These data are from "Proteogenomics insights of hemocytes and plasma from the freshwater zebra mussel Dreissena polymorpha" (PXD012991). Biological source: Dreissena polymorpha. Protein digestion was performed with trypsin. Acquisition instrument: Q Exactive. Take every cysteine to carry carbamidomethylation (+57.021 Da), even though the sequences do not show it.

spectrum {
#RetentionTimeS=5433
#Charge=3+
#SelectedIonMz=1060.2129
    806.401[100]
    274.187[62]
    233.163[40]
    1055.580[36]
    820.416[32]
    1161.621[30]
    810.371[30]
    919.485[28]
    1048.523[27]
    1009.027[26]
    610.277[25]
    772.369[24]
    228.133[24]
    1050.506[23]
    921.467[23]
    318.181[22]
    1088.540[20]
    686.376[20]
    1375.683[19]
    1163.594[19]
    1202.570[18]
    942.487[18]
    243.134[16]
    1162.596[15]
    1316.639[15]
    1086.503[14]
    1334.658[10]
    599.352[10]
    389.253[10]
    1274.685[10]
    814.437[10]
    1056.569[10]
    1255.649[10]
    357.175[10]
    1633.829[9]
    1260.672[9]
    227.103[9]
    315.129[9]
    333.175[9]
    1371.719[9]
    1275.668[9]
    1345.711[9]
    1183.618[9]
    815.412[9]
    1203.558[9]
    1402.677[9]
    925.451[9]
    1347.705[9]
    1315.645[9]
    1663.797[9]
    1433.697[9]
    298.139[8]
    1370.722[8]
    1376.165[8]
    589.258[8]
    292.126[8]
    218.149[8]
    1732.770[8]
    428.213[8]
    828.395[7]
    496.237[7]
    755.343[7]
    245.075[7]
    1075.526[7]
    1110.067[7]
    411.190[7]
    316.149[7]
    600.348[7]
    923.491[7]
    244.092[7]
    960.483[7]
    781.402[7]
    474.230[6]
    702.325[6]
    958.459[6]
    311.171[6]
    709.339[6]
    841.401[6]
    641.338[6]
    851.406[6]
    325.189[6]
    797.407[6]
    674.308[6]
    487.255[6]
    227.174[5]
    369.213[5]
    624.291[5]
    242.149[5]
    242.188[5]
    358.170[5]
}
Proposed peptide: DELKSEISGNFLNLCLALLEIPVNYDAK (99%)
Chemical formula: C142H228N34O46S | Calculated monoisotopic mass: 3177.6268 Da | Error: -3.1 ppm | Intensity explained: 31% | From protein: Annexin (DPMN_055249, A0A9D4HQH4) | Protein's organism: Dreissena polymorpha | Measured neutral mass: 3177.617 Da
Ions assigned: 218.149 (y2+); 245.075 (b2+); 311.171 (int PVN); 316.149 (y3-NH3+); 333.175 (y3+); 474.230 (int PVNY); 496.237 (y4+); 589.258 (int PVNYD); 610.277 (y5+); 702.325 (b6+); 709.339 (y6+); 797.407 (b7-H2O+); 806.401 (y7+); 815.412 (b7+); 919.485 (y8+); 923.491 (y16++); 1048.523 (y9+); 1161.621 (y10+); 1202.570 (b11-H2O+); 1203.558 (b11-NH3+); 1274.685 (y11+); 1315.645 (b12-H2O+); 1316.639 (b12-NH3+); 1345.711 (y12+)